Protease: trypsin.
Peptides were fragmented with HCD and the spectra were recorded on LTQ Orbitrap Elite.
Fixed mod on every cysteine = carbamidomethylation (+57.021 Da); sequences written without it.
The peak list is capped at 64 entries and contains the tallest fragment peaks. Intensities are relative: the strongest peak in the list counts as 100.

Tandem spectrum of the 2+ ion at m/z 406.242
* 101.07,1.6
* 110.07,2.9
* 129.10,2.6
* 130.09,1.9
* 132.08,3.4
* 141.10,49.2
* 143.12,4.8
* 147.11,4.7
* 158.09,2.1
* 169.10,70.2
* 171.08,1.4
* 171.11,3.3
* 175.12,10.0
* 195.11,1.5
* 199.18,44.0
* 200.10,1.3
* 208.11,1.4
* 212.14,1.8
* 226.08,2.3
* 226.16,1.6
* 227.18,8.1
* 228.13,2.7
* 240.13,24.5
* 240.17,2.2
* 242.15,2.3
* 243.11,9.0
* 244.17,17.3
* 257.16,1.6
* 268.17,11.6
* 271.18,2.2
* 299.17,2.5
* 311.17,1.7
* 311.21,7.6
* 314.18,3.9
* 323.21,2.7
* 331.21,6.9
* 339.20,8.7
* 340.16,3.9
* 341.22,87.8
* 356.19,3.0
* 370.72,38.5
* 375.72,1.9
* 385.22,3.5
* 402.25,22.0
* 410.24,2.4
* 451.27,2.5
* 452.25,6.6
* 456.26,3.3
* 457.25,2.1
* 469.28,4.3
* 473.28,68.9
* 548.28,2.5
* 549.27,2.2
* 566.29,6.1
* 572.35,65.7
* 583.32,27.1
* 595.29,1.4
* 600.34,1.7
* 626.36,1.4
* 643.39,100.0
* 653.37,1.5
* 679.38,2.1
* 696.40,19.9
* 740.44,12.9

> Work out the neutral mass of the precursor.
M = (m/z − 1.00728) × 2 = 810.469 Da.

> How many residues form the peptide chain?
The peptide is 9 residues long.

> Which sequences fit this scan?
APAVAAGVR
Reliability: very strong

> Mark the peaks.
{"a2": 141.10, "int(AV-CO)": 143.12, "y1-NH3": 158.09, "b2": 169.10, "int(AV)": 171.11, "y1": 175.12, "int(AAG)": 200.10, "a3": 212.14, "int(AGV)": 228.13, "b3": 240.13, "int(AVA)": 242.15, "y2-NH3": 257.16, "int(PAV)": 268.17, "int(VAAG)": 299.17, "a4": 311.21, "y3-NH3": 314.18, "y3": 331.21, "b4": 339.20, "y8²⁺": 370.72, "y4-NH3": 385.22, "y4": 402.25, "b5": 410.24, "y5-NH3": 456.26, "y5": 473.28, "y6": 572.35, "y7-NH3": 626.36, "y7": 643.39, "y8": 740.44}

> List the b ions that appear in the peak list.
b2, b3, b4 and b5.

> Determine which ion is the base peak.
m/z 643.39 = y7; the last 7 residues (AVAAGVR), charge 1+.